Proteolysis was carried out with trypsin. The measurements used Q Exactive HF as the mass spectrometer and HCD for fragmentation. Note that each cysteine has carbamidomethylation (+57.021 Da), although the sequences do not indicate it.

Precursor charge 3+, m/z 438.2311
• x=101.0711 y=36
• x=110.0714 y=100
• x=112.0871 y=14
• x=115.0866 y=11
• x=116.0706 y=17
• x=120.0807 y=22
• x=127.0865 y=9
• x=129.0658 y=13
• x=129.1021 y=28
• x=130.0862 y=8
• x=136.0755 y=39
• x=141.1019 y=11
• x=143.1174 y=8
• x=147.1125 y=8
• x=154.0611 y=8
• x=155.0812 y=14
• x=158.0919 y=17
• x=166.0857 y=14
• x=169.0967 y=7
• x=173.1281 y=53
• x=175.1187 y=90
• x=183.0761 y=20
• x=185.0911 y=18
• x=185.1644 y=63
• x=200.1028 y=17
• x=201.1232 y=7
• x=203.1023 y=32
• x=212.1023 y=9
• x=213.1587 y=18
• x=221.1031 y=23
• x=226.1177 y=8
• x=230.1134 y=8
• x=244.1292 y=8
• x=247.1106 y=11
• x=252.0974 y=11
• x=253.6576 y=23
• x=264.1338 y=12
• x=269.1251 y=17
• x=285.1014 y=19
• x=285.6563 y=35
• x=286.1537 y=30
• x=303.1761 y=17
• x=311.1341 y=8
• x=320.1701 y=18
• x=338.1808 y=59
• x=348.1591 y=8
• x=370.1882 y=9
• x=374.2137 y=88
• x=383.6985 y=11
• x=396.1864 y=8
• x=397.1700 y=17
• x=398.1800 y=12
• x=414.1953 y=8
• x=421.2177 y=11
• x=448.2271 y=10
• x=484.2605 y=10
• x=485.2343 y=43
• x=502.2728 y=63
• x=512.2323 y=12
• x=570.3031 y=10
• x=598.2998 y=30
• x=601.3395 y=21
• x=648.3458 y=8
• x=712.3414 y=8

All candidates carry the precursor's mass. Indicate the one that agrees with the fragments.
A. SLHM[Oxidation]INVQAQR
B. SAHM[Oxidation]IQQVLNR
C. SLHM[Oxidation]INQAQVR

Option A, SLHM[Oxidation]INVQAQR.

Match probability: 99%
Fragment matches: 110.07 imm H; 175.12 y1; 374.21 y3; 502.27 y4; 338.18 b3; 173.13 a2; 101.07 imm Q; 598.30 b5; 286.15 y2-NH3; 601.34 y5; 285.10 internal HM[Oxidation]; 320.17 b3-H2O; 200.10 internal QA; 303.18 y2; 158.09 y1-NH3; 112.09 imm R-NH3; 421.22 b4-CH4SO; 570.30 a5; 484.26 y4-H2O; 712.34 b6; 648.35 b6-CH4SO; 348.16 b6-NH3^2+; 201.12 b2